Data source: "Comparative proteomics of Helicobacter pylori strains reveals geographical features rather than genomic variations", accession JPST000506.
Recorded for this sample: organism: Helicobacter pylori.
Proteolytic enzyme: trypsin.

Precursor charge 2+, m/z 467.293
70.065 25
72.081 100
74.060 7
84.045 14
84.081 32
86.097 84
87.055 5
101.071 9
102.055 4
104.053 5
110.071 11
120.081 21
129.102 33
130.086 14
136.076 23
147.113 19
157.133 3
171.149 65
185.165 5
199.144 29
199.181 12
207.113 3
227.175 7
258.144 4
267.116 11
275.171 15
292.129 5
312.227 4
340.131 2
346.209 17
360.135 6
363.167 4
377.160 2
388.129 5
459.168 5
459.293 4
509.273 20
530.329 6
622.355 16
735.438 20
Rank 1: VVIIYAGAK
Posterior probability: 99%
Modified residues: none | Theoretical neutral mass: 932.5695 Da | Share of listed intensity explained: 77% | Source protein: ATP synthase subunit alpha (atpA, P55987) | Residues: 435-443 | Observed mass: 932.571 Da | Peptide ends: one end was not made by the enzyme | Order not shown by the fragments: G7-A8
Ion assignments:
- V immonium, 72.081
- K-NH3 immonium, 84.081
- L/I immonium, 86.097
- y1-H2O+, 129.102
- y1-NH3+, 130.086
- Y immonium, 136.076
- y1+, 147.113
- a2+, 171.149
- b2+, 199.144
- internal II-CO, 199.181
- internal II, 227.175
- y3-NH3+, 258.144
- y3+, 275.171
- internal YAG, 292.129
- b3+, 312.227
- y4+, 346.209
- internal YAGA, 363.167
- y5+, 509.273
- y6+, 622.355
- y7+, 735.438